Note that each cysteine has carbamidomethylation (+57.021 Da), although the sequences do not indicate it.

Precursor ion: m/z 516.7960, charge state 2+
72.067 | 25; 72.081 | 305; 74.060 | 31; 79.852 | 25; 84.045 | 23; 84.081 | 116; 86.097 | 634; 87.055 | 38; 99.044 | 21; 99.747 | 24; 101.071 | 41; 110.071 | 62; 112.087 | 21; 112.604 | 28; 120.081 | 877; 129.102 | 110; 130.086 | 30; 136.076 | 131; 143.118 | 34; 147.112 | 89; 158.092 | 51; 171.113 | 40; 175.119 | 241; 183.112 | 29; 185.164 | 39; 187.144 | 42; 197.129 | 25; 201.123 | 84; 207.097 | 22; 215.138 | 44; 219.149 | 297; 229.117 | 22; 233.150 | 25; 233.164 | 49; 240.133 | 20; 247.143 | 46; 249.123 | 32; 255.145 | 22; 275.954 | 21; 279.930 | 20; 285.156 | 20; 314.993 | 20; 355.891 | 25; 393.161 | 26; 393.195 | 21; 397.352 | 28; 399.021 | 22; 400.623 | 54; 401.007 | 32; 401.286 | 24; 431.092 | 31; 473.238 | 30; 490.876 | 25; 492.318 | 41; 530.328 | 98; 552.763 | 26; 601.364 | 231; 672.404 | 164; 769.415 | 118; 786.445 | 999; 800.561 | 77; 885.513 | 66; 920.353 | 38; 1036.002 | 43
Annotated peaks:
175.119	y1 +R
401.286	y3 +LL
530.328	y4 +E
601.364	y5 +A
672.404	y6 +A
786.445	y7 +N
885.513	y8 +V
247.143	b2 +FV
158.092	y1-NH3
769.415	y7-NH3
219.149	a2
285.156	int(VNA)
72.081	immonium V
84.045	immonium E-H2O
86.097	immonium L/I
87.055	immonium N
112.087	immonium R-NH3
120.081	immonium F
Peptide matches:
1. FVNAAELLR | 99%
Calculated monoisotopic mass: 1031.5764 Da
Explained intensity: 70%
Bonds covered: 7 of 8
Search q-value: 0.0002
Measured neutral mass: 1031.577 Da
Order taken from the database: none

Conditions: The sample was obtained from Schistosoma mansoni. The sample: material: esophageal fragment of adult worm; time: adult, 45 days after mouse infection. Cleavage enzyme: trypsin. Instrument used: Q Exactive HF.